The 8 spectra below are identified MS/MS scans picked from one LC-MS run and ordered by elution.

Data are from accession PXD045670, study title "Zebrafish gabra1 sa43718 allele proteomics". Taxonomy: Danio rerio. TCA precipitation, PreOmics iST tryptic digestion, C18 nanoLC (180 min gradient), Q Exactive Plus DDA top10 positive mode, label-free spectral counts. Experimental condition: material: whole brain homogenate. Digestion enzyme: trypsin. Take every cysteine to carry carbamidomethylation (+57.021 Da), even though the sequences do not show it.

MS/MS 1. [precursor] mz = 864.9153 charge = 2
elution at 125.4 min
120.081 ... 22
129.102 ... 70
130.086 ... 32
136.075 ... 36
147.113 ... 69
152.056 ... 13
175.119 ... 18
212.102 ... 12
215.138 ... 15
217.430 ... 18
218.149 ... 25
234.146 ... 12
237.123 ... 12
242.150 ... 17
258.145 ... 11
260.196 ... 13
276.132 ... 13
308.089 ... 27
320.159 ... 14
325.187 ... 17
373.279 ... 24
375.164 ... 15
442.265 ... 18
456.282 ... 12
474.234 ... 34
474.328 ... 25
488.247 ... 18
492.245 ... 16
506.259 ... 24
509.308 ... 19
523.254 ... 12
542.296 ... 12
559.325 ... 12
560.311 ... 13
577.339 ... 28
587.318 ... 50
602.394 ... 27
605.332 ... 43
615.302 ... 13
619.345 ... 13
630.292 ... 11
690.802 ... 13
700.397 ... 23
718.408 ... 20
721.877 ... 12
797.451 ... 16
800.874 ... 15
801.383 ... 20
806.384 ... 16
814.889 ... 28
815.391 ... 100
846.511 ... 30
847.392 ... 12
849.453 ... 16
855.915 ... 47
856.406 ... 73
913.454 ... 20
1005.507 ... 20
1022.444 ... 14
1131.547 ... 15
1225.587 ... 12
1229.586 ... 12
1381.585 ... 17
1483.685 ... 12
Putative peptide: QLEESHDSLTEELAK
Estimated confidence: 0.90
Runners-up: none
Modified residues: none | Molecular formula: C72H117N19O30 | Protein: Kinesin-like protein (kif5c, A0A8M1NGN8) | Taxon: Danio rerio
Interpreted peaks: 129.10: y1-H2O, 130.09: y1-NH3, 147.11: y1, 218.15: y2, 242.15: b2, 442.27: y4-H2O, 615.30: y11^2, 690.80: b12-H2O^2, 855.92: prec-H2O^2, 856.41: prec-NH3^2, 1005.51: y9, 1022.44: b9-NH3, 1229.59: y11, 1381.59: b12-NH3

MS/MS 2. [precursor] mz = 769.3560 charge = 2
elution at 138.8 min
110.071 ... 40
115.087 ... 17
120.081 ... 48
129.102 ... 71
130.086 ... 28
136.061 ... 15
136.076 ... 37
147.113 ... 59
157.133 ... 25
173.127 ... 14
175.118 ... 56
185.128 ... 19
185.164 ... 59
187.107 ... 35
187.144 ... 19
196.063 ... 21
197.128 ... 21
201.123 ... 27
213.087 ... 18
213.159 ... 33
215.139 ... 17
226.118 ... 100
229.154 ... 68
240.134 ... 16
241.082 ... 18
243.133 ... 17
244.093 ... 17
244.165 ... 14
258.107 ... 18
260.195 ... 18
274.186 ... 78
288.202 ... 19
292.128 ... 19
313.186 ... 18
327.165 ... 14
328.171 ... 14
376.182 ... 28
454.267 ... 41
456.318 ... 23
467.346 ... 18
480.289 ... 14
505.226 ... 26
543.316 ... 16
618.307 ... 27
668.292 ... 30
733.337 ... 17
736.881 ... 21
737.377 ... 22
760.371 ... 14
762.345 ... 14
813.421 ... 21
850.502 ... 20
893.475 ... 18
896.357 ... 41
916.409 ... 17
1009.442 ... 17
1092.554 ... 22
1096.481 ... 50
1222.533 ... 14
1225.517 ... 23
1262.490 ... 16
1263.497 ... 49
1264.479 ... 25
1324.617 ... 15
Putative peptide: LTQESVM(+15.99)DLENDK
Estimated confidence: 0.90
Runners-up: none
Modified residues: oxidation on M7 | Molecular formula: C62H104N16O27S
Interpreted peaks: 129.10: y1-H2O, 130.09: y1-NH3, 147.11: y1, 187.14: a2, 197.13: b2-H2O, 215.14: b2, 376.18: y3, 505.23: y4, 618.31: y5, 733.34: y6

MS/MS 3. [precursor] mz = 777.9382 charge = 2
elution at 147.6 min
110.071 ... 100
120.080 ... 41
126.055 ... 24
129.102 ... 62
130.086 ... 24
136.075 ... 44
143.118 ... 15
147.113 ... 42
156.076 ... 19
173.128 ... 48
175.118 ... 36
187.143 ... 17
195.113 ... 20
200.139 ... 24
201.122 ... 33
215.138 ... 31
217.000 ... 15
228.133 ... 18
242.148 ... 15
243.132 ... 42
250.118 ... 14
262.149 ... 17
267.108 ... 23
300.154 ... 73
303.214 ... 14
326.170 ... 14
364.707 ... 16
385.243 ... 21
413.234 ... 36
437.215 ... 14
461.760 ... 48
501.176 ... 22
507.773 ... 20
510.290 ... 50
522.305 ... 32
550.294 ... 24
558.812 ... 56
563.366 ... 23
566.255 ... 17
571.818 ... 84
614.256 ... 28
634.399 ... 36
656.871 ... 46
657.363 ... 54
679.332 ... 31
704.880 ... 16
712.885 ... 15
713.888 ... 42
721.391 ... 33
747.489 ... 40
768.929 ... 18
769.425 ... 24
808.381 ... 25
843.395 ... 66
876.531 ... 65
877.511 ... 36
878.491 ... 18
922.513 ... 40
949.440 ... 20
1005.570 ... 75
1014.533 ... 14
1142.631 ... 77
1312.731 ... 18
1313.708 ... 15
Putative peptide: IEGLHEEIAFLRK
Estimated confidence: 0.99
Runners-up: none
Modified residues: none | Molecular formula: C71H115N19O20 | Protein: Desmin (desma, F1R8W3) | Taxon: Danio rerio
Interpreted peaks: 110.07: imm H, 120.08: imm F, 129.10: y1-H2O, 130.09: y1-NH3, 147.11: y1, 215.14: a2, 243.13: b2, 267.11: internal HE, 300.15: b3, 303.21: y2, 385.24: a4, 413.23: b4, 437.22: internal EGLH, 522.31: a5, 550.29: b5, 563.37: y4, 571.82: y9^2, 634.40: y5, 656.87: y11^2, 679.33: b6, 704.88: b12^2, 712.89: y12-NH3^2, 721.39: y12^2, 747.49: y6, 768.93: prec-H2O^2, 769.43: prec-NH3^2, 808.38: b7, 876.53: y7, 1005.57: y8, 1142.63: y9, 1312.73: y11

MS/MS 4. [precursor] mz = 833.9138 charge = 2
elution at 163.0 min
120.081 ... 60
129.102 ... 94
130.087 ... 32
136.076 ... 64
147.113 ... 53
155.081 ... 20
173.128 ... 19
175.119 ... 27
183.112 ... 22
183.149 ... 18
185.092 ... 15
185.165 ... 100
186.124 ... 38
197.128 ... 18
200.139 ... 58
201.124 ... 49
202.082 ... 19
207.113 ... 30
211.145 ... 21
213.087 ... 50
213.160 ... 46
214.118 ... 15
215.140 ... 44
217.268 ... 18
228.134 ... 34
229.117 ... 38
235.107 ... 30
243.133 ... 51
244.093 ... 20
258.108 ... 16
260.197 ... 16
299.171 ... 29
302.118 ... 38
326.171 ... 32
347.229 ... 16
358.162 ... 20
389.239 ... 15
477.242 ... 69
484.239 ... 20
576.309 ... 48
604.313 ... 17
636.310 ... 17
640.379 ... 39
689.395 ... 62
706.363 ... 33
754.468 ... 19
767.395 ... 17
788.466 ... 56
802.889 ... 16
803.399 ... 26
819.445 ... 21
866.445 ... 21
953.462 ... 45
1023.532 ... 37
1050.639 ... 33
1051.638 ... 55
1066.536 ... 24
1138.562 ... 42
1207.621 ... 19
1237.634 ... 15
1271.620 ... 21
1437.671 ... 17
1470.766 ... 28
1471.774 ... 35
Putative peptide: IDSNVDGFITTDELK
Estimated confidence: 0.99
Runners-up: none
Modified residues: none | Molecular formula: C72H115N17O28 | Protein: Reticulocalbin 1, EF-hand calcium-binding domain (rcn1, F1R369) | Taxon: Danio rerio
Interpreted peaks: 120.08: imm F, 129.10: y1-H2O, 130.09: y1-NH3, 147.11: y1, 201.12: a2, 229.12: b2, 260.20: y2, 389.24: y3, 706.36: y6, 819.45: y7, 1023.53: y9, 1138.56: y10, 1237.63: y11

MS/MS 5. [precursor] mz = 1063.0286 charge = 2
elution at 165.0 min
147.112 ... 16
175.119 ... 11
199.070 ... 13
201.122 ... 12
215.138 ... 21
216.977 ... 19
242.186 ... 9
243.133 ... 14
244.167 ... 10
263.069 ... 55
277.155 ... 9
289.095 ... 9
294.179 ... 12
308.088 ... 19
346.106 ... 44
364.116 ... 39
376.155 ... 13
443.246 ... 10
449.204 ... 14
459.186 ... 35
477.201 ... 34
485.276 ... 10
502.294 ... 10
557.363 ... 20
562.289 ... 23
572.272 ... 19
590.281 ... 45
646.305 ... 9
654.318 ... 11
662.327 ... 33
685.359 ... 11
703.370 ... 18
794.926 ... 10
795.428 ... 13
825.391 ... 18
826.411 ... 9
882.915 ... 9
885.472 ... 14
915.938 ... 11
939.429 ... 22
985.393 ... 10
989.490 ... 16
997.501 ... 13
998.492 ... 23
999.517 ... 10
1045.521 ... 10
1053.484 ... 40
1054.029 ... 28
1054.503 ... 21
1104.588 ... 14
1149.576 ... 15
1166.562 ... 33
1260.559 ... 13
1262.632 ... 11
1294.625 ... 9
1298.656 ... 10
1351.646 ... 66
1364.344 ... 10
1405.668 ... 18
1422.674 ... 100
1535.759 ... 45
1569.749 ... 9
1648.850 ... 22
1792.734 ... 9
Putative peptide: M(+15.99)DTLLIAGQINNYCQNIK
Estimated confidence: 0.99
Runners-up: none
Modified residues: oxidation on M1 | Molecular formula: C90H149N25O30S2 | Protein: Eukaryotic translation initiation factor 3 subunit H-A (eif3ha, Q6AXJ2) | Taxon: Danio rerio
Interpreted peaks: 147.11: y1, 199.07: b2-CH4SO, 215.14: internal TL, 242.19: y2-H2O, 263.07: b2, 289.10: internal CQ, 346.11: b3-H2O, 364.12: b3, 443.25: internal DTLL, 449.20: a4, 459.19: b4-H2O, 477.20: b4, 485.28: y4-NH3, 502.29: y4, 562.29: a5, 572.27: b5-H2O, 590.28: b5, 662.33: y5, 685.36: b6-H2O, 703.37: b6, 825.39: y6, 939.43: y7, 989.49: y17^2, 1053.48: y8, 1054.03: prec-H2O^2, 1054.50: prec-NH3^2, 1166.56: y9, 1294.63: y10, 1351.65: y11, 1405.67: y12-NH3, 1422.67: y12, 1535.76: y13, 1648.85: y14

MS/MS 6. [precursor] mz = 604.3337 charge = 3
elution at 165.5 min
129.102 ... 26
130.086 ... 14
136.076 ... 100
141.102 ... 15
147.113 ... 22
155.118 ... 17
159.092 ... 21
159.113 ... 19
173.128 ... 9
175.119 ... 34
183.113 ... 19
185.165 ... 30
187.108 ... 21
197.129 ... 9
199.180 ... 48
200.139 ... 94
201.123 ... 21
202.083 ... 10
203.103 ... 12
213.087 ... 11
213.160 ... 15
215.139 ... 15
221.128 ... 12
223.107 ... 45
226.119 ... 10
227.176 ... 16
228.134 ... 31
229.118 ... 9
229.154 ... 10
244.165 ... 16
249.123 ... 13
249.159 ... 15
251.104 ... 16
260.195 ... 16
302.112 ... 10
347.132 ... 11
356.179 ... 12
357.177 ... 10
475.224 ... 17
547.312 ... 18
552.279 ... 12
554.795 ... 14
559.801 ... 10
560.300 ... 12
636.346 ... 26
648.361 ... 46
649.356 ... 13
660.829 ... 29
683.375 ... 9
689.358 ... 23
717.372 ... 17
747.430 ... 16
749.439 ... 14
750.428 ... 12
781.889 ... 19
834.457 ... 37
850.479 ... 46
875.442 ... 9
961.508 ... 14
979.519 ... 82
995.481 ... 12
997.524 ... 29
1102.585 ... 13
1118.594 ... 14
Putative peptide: LISVSNSLYSVTGTEIK
Estimated confidence: 0.99
Runners-up: none
Modified residues: none | Molecular formula: C80H135N19O28 | Protein: Apolipoprotein Bb, tandem duplicate 1 isoform X1 (apobb.1, A0A8M2B7H0) | Taxon: Danio rerio
Interpreted peaks: 129.10: y1-H2O, 130.09: y1-NH3, 136.08: imm Y, 147.11: y1, 199.18: a2, 227.18: b2, 260.20: y2, 547.31: y5, 648.36: y6, 683.38: b7-H2O, 747.43: y7, 834.46: y8, 979.52: y9-H2O, 997.52: y9

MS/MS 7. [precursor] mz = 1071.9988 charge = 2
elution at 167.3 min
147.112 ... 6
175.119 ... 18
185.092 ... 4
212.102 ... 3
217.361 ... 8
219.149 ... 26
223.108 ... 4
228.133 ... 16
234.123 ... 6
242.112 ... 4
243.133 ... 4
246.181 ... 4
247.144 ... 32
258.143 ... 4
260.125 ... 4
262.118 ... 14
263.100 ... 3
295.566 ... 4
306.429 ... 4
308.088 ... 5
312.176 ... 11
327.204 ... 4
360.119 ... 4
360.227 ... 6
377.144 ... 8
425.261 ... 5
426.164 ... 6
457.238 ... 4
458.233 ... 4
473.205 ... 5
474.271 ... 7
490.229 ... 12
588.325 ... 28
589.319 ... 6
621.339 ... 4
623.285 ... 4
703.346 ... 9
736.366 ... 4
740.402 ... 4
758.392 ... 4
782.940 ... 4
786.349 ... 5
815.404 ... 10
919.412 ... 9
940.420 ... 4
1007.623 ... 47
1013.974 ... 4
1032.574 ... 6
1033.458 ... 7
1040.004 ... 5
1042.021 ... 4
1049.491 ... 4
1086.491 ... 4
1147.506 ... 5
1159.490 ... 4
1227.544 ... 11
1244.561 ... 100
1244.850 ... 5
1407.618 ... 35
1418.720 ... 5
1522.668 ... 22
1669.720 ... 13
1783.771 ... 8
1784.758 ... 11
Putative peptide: FVINFDYPNNSEDYIHR
Estimated confidence: 0.99
Runners-up: none
Modified residues: none | Molecular formula: C98H135N25O30 | Protein: RNA helicase (ddx5, F1Q5L6) | Taxon: Danio rerio
Interpreted peaks: 175.12: y1, 212.10: internal PN, 219.15: a2, 228.13: internal IN, 234.12: internal NF-CO, 247.14: b2, 262.12: internal NF, 263.10: internal FD, 312.18: y2, 327.20: internal VIN, 360.23: b3, 377.14: internal NFD, 425.26: y3, 426.16: internal FDY, 457.24: b4-NH3, 474.27: b4, 490.23: internal INFD, 588.33: y4, 621.34: b5, 703.35: y5, 736.37: b6, 940.42: y15-NH3^2, 1033.46: y8, 1147.51: y9, 1227.54: y10-NH3, 1244.56: y10, 1407.62: y11, 1522.67: y12, 1669.72: y13, 1783.77: y14

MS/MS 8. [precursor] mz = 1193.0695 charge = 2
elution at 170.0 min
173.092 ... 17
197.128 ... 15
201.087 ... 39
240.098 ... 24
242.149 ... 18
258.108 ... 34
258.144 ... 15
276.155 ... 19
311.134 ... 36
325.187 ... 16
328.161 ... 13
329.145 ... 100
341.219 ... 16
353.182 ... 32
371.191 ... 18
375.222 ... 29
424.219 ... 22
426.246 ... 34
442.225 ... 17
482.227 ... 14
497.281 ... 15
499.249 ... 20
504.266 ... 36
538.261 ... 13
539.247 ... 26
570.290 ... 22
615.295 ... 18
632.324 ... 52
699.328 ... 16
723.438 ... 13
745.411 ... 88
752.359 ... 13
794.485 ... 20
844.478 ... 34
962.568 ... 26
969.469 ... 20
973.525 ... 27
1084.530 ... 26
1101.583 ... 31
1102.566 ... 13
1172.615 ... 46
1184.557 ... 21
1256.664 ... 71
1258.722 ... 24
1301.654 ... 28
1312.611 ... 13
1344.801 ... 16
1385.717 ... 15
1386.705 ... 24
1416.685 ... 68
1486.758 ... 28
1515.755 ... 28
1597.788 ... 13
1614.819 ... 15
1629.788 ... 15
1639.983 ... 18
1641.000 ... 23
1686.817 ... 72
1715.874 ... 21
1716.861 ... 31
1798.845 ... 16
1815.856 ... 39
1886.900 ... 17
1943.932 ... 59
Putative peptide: AEQLGAEGNVDEAQEVLQEVEK
Estimated confidence: 0.99
Runners-up: none
Modified residues: none | Molecular formula: C99H161N27O41 | Protein: RNA-binding protein Luc7-like 1 isoform X1 (luc7l, A0A8M2BA63) | Taxon: Danio rerio
Interpreted peaks: 173.09: a2, 201.09: b2, 240.10: internal EQ-H2O, 242.15: internal QL, 258.11: internal EQ, 258.14: y2-H2O, 276.16: y2, 311.13: b3-H2O, 329.15: b3, 341.22: internal VLQ, 353.18: internal EQL-H2O, 371.19: internal EQL, 375.22: y3, 424.22: b4-H2O, 442.23: b4, 482.23: b5-NH3, 499.25: b5, 504.27: y4, 570.29: b6, 615.30: y5-NH3, 632.32: y5, 699.33: b7, 745.41: y6, 844.48: y7, 969.47: b10, 973.53: y8, 1084.53: y20-NH3^2, 1101.58: y9, 1172.62: y10, 1184.56: prec-NH3^2, 1301.65: y11, 1416.69: y12, 1515.76: y13, 1629.79: y14, 1686.82: y15, 1798.85: y16-NH3, 1815.86: y16, 1886.90: y17, 1943.93: y18